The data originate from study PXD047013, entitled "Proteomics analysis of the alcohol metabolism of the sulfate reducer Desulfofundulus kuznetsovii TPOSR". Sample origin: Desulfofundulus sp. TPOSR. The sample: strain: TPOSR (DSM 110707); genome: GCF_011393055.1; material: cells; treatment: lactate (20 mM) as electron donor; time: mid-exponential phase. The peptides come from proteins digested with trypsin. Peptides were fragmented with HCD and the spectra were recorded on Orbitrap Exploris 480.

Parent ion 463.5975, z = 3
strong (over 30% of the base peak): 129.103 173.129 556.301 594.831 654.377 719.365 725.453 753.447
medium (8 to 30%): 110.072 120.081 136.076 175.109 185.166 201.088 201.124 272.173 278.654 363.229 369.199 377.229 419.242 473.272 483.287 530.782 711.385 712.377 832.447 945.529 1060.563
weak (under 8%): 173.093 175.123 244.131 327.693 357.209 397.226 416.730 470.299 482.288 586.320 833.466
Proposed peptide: TVKDLLYHFPR
Posterior probability: 0.99
Modifications: none
Formula: C66H101N17O16
Precursor mass error: +6.8 ppm
Matched intensity: 54%
Bond coverage: 8 of 10
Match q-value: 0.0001
Stretches of unproven order: T1-V2, P10-R11
Explained peaks:
110.07: imm(H)
120.08: imm(F)
136.08: imm(Y)
173.13: a2
201.12: b2
244.13: int. KD
272.17: y2
278.65: y4^2+
416.73: y6^2+
419.24: y3
470.30: int. KDLL
473.27: y7^2+
530.78: y8^2+
556.30: y4
586.32: y9-NH3^2+
594.83: y9^2+
719.37: y5
832.45: y6
945.53: y7
1060.56: y8